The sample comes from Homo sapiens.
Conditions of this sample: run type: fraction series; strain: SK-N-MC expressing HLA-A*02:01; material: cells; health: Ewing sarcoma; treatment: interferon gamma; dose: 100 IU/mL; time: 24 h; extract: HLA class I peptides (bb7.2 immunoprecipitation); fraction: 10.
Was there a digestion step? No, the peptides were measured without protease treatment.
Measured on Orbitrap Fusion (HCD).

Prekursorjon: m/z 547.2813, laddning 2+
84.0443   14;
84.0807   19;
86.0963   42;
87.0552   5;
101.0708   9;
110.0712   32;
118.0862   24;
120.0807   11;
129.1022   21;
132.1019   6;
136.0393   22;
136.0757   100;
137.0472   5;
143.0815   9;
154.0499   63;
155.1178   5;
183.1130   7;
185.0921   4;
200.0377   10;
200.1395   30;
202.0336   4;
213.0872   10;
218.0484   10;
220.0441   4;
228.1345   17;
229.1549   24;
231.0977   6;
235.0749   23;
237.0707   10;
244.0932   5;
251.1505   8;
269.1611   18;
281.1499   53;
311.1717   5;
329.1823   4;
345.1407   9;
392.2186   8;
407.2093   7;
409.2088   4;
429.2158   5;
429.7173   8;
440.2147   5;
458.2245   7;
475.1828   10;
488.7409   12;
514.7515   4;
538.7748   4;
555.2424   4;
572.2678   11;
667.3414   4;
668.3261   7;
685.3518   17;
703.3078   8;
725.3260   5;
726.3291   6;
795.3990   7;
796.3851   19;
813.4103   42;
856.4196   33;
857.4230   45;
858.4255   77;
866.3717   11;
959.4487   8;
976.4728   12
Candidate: NLTENLQYV
Chance of being right: 0.99
Modifications: none
Molecular formula: C48H76N12O17
Calculated monoisotopic mass: 1092.5451 Da
Share of listed intensity explained: 46%
Bond coverage: 7 of 8
From protein: PI-PLC X domain-containing protein 1 (PLCXD1, Q9NUJ7)
Location: 253-261
Precursor neutral mass: 1092.548 Da
Order not shown by the fragments: N1-L2
Matched peaks:
84.0443   14 "E-H2O immonium";
84.0807   19 "?";
86.0963   42 "L/I immonium";
87.0552   5 "a1";
101.0708   9 "Q immonium";
110.0712   32 "?";
118.0862   24 "y1";
120.0807   11 "?";
129.1022   21 "?";
132.1019   6 "?";
136.0393   22 "?";
136.0757   100 "Y immonium";
137.0472   5 "?";
143.0815   9 "?";
154.0499   63 "?";
155.1178   5 "?";
183.1130   7 "?";
185.0921   4 "?";
200.0377   10 "?";
200.1395   30 "a2";
202.0336   4 "?";
213.0872   10 "internal TE-H2O";
218.0484   10 "?";
220.0441   4 "?";
228.1345   17 "b2";
229.1549   24 "?";
231.0977   6 "internal TE";
235.0749   23 "?";
237.0707   10 "?";
244.0932   5 "internal EN";
251.1505   8 "?";
269.1611   18 "?";
281.1499   53 "y2";
311.1717   5 "b3-H2O";
329.1823   4 "b3";
345.1407   9 "internal TEN";
392.2186   8 "?";
407.2093   7 "?";
409.2088   4 "y3";
429.2158   5 "?";
429.7173   8 "?";
440.2147   5 "b4-H2O";
458.2245   7 "b4";
475.1828   10 "?";
488.7409   12 "?";
514.7515   4 "?";
538.7748   4 "?";
555.2424   4 "b5-NH3";
572.2678   11 "b5";
667.3414   4 "b6-H2O";
668.3261   7 "b6-NH3";
685.3518   17 "b6";
703.3078   8 "?";
725.3260   5 "?";
726.3291   6 "?";
795.3990   7 "b7-H2O";
796.3851   19 "b7-NH3";
813.4103   42 "b7";
856.4196   33 "?";
857.4230   45 "?";
858.4255   77 "?";
866.3717   11 "?";
959.4487   8 "b8-NH3";
976.4728   12 "b8"